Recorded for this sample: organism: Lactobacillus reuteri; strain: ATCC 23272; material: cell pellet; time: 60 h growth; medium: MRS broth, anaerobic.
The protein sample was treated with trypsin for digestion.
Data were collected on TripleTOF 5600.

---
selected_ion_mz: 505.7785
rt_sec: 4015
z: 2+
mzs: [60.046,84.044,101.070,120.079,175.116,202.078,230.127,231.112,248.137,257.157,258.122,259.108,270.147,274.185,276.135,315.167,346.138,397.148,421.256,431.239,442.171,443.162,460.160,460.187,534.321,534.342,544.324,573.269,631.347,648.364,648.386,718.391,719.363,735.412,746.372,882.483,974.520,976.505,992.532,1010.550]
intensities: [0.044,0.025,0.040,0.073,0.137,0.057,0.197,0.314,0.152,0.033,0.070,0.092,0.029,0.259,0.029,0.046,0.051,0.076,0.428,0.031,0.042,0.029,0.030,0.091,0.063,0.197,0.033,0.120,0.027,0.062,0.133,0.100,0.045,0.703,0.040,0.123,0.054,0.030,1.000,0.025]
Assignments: y1+ at 175.116, y2+ at 274.185, y3+ at 421.256, y4+ at 534.342, y5+ at 648.386, y6+ at 735.412, y7+ at 882.483, b2+ at 276.135, y2-NH3+ at 257.157, y5-NH3+ at 631.347, y6-NH3+ at 718.391, b2-H2O+ at 258.122, b2-NH3+ at 259.108, b3-NH3+ at 346.138, b4-NH3+ at 460.187, b5-NH3+ at 573.269, b6-H2O+ at 719.363, a1+ at 101.070, a2+ at 248.137, p+ at 1010.550, int(SN) at 202.078, int(SNL) at 315.167, immonium S at 60.046, immonium Q-NH3 at 84.044, immonium F at 120.079
Ranked matches:
- QFSNLFVR	99%
Modifications: none | Elemental formula: C47H71N13O12 | Theoretical neutral mass: 1009.5345 Da | Precursor error: +7.8 ppm | Share of listed intensity explained: 60% | Neutral mass: 1009.542 Da